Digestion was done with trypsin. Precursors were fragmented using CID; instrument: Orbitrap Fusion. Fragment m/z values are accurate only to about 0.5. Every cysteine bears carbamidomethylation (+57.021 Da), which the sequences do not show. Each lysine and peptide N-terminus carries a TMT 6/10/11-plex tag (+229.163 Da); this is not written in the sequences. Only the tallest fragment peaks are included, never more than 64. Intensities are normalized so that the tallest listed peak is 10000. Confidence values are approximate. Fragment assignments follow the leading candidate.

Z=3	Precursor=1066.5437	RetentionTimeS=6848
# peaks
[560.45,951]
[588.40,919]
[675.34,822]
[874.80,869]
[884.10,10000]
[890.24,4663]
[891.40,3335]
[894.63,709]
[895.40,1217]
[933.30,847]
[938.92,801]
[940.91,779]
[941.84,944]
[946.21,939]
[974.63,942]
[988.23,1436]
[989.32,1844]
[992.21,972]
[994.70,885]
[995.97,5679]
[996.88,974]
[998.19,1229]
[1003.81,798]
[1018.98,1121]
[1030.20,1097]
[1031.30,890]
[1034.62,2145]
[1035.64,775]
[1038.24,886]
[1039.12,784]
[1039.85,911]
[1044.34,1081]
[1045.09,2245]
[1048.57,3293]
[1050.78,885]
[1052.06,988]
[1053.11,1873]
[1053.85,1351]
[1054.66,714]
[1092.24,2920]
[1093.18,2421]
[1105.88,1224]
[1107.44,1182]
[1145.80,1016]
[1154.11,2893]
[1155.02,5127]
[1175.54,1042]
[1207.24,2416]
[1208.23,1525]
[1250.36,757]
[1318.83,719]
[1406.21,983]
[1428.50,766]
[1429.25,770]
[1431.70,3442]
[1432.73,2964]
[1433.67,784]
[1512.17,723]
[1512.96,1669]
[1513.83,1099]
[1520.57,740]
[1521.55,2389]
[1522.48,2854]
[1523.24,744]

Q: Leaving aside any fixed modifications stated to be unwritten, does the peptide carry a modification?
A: No modification to report.

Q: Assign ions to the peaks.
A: y_14++ 884.10; b_15++ 995.97; b_18++ 1155.02; y_8 890.24; b_12 1431.70; y_8 M+1 891.40; b_12 M+1 1432.73; y_10 1092.24; y_10 M+1 1093.18; y_11 1207.24; b_8 or b_16-NH3++ 1045.09; y_11 M+1 1208.23; b_7 988.23; y_16++ 998.19; y_19++ 1105.88; b_16-H2O++ 1044.34; b_23++ 1406.21; y_25++ 1428.50; b_25++ 1512.17; b_13++ 894.63

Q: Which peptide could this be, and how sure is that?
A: LTSNQSQGSALDKSDDSDSSLSEVLR
Conf.: secure, 99%

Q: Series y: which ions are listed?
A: y8, y10, y11, y14, y16, y19 and y25.

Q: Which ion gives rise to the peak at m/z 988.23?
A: m/z 988.23 represents b_7, namely the first 7 residues (LTSNQSQ), charge 1+.

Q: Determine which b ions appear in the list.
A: b7, b12, b13, b15, b18, b23 and b25.